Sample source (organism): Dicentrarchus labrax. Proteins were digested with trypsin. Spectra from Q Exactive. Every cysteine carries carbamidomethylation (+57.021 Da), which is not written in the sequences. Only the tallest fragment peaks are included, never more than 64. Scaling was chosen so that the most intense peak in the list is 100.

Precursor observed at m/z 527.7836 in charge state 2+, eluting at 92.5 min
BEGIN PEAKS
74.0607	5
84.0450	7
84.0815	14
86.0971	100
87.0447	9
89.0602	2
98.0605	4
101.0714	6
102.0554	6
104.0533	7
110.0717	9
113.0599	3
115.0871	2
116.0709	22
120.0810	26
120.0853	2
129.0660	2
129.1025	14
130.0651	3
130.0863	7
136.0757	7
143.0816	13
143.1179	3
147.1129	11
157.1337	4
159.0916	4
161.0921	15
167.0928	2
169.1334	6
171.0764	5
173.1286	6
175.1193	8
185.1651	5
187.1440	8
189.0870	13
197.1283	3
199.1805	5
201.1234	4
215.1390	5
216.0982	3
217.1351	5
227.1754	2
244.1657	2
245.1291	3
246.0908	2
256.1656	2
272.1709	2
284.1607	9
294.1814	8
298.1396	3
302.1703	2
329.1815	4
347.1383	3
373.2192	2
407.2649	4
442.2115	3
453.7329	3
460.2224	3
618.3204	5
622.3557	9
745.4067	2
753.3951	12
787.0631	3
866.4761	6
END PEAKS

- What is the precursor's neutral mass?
  It is 1053.553 Da, since (m/z − 1.00728) × 2 gives that value.

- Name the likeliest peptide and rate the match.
  1. STLMNTLFK [0.99]

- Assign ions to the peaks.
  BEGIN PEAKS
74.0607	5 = T immonium
84.0450	7 = none
84.0815	14 = K-NH3 immonium
86.0971	100 = L/I immonium
87.0447	9 = none
89.0602	2 = none
98.0605	4 = none
101.0714	6 = none
102.0554	6 = none
104.0533	7 = M immonium
110.0717	9 = none
113.0599	3 = none
115.0871	2 = none
116.0709	22 = none
120.0810	26 = F immonium
120.0853	2 = none
129.0660	2 = none
129.1025	14 = y1-H2O
130.0651	3 = none
130.0863	7 = y1-NH3
136.0757	7 = none
143.0816	13 = none
143.1179	3 = none
147.1129	11 = y1
157.1337	4 = none
159.0916	4 = none
161.0921	15 = a2
167.0928	2 = none
169.1334	6 = none
171.0764	5 = b2-H2O
173.1286	6 = none
175.1193	8 = none
185.1651	5 = none
187.1440	8 = internal TL-CO
189.0870	13 = b2
197.1283	3 = internal TL-H2O
199.1805	5 = none
201.1234	4 = none
215.1390	5 = internal TL
216.0982	3 = internal NT
217.1351	5 = none
227.1754	2 = none
244.1657	2 = none
245.1291	3 = none
246.0908	2 = internal MN
256.1656	2 = none
272.1709	2 = none
284.1607	9 = b3-H2O
294.1814	8 = y2
298.1396	3 = none
302.1703	2 = b3
329.1815	4 = internal NTL
347.1383	3 = internal MNT
373.2192	2 = none
407.2649	4 = y3
442.2115	3 = none
453.7329	3 = none
460.2224	3 = internal TLMN
618.3204	5 = none
622.3557	9 = y5
745.4067	2 = none
753.3951	12 = y6
787.0631	3 = none
866.4761	6 = y7
END PEAKS

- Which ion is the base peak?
  mz=86.0971; ion=L/I immonium; description=the immonium ion of leucine or isoleucine